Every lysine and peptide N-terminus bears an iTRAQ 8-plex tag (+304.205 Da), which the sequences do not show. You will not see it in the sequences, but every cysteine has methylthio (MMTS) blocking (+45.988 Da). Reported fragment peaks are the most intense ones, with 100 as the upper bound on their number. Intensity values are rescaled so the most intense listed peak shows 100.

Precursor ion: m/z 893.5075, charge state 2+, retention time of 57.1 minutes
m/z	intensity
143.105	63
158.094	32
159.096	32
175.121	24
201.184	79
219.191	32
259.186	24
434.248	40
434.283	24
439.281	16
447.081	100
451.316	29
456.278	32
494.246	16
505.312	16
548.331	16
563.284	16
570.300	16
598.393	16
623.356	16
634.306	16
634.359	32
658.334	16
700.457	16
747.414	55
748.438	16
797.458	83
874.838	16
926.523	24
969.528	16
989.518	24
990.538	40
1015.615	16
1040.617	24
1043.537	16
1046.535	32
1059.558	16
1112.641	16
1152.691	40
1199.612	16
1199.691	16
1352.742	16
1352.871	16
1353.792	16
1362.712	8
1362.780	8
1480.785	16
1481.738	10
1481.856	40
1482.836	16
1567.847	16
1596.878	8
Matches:
1. EAELLEPLMPAIR (high, 99%)
Mods: only the fixed ones
Molecular formula: C73[13C]7H136N19[15N]O23S
Error: -0.5 ppm
Matched intensity: 28%
Cleavages seen: 7 of 12
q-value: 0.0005
From protein: Coatomer subunit beta (COPB1, P53618)
Position in protein: 129-141
Observed mass: 1785.000 Da
Order taken from the database: A2-E3, P7-L8, M9-I12
Ions assigned: 797.458 is y7, 747.414 is b4, 434.248 is b1, 1152.691 is y10, 158.094 is y1-NH3, 175.121 is y1, 926.523 is y8, 570.300 is y5-NH3, 623.356 is internal PLMPAI, 1199.691 is b8, 1352.742 is y12, 1480.785 is b11-H2O

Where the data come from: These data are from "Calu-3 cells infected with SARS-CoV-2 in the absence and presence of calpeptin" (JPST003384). Source organism: Homo sapiens. Experimental condition: strain: Calu-3; material: cells. Digest: trypsin. Analysis was carried out on TripleTOF 5600.